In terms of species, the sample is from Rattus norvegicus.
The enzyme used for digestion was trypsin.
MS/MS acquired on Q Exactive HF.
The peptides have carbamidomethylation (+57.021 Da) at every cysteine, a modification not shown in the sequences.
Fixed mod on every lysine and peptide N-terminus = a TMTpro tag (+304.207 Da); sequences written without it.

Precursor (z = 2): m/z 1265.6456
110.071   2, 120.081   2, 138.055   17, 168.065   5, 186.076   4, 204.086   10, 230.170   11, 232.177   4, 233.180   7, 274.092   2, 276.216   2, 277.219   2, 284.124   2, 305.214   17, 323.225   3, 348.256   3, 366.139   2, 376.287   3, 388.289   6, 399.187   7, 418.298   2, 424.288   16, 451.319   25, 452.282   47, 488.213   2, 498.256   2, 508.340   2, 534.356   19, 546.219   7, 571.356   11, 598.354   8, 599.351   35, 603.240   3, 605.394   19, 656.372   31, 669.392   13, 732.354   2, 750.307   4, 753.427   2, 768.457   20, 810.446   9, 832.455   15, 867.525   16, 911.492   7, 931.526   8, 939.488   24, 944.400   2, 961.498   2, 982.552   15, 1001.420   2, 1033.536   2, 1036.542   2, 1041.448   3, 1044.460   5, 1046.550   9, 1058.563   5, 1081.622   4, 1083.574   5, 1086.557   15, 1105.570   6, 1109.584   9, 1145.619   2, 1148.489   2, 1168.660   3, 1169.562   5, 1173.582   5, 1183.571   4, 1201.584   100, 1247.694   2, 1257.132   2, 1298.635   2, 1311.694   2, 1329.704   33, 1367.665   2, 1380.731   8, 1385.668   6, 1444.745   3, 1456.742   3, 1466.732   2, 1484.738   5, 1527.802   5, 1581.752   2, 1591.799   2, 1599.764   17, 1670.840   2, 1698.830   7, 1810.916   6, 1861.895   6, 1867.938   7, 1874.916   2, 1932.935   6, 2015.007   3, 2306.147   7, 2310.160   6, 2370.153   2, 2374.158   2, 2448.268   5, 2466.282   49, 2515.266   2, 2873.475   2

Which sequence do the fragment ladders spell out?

The precursor ion at m/z 1265.6456 carries charge 2+, so its neutral mass is 2529.277 Da.

We read the y series from the C-terminus, starting from water plus a proton (19.018):
y1 451.319: +432.301 = K(+304.21)
y2 598.354: +147.035 = M(+15.99)
y3 669.392: +71.038 = A
y4 832.455: +163.063 = Y
y5 931.526: +99.071 = V
y6 1046.550: +115.024 = D
y7 1145.619: +99.069 = V
y9 1329.704: +184.085 = a mass that would fit P + S
y11 1591.799: +262.095 = a mass that would fit D + F, or M + M
y ion 1874.916: +283.117 = a mass that would fit P + W
From the last y ion to the intact peptide (MH+): 655.37 = residues left unassigned

The b series is read from the N-terminus and starts from a proton (1.007):
b1 452.282: +451.275 = F with the terminal +304.21
b2 599.351: +147.069 = F
b3 656.372: +57.021 = G
b4 753.427: +97.055 = P
b5 810.446: +57.019 = G
b6 939.488: +129.042 = E
b7 1086.557: +147.069 = F
b8 1201.584: +115.027 = D
b9 1298.635: +97.051 = P
b10 1385.668: +87.033 = S
b11 1484.738: +99.070 = V
b12 1599.764: +115.026 = D
b13 1698.830: +99.066 = V
b14 1861.895: +163.065 = Y
b15 1932.935: +71.040 = A
Delta mass, final b ion to full peptide (MH+ minus water): 579.34 = a mass that would fit K(+304.21) + M(+15.99)

We match the spectrum to FFGPGEFDPSVDVYAM[+15.9949]K, calculated mass 2529.275 Da.

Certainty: firm
Interpreted peaks:
m/z 451.319: y1 +K
m/z 598.354: y2 +M[+15.9949]
m/z 669.392: y3 +A
m/z 832.455: y4 +Y
m/z 931.526: y5 +V
m/z 1046.550: y6 +D
m/z 1145.619: y7 +V
m/z 1329.704: y9 +PS
m/z 1591.799: y11 +FD
m/z 1874.916: y14 +PGE
m/z 452.282: b1 +F
m/z 599.351: b2 +F
m/z 656.372: b3 +G
m/z 753.427: b4 +P
m/z 810.446: b5 +G
m/z 939.488: b6 +E
m/z 1086.557: b7 +F
m/z 1201.584: b8 +D
m/z 1298.635: b9 +P
m/z 1385.668: b10 +S
m/z 1484.738: b11 +V
m/z 1599.764: b12 +D
m/z 1698.830: b13 +V
m/z 1861.895: b14 +Y
m/z 1932.935: b15 +A
m/z 534.356: y2-CH4SO
m/z 605.394: y3-CH4SO
m/z 768.457: y4-CH4SO
m/z 867.525: y5-CH4SO
m/z 982.552: y6-CH4SO
m/z 1081.622: y7-CH4SO
m/z 1168.660: y8-CH4SO
m/z 1311.694: y9-H2O
m/z 1380.731: y10-CH4SO
m/z 1527.802: y11-CH4SO
m/z 1810.916: y14-CH4SO
m/z 1867.938: y15-CH4SO
m/z 2015.007: y16-CH4SO
m/z 1183.571: b8-H2O
m/z 1367.665: b10-H2O
m/z 1466.732: b11-H2O
m/z 1581.752: b12-H2O
m/z 424.288: a1
m/z 571.356: a2
m/z 911.492: a6
m/z 1058.563: a7
m/z 1173.582: a8
m/z 1456.742: a11
m/z 1670.840: a13
m/z 1257.132: precursor-NH3 2+
m/z 284.124: internal PGE
m/z 399.187: internal DPSV
m/z 498.256: internal PSVDV
m/z 546.219: internal PGEFD
m/z 120.081: imm F
m/z 305.214: whole tag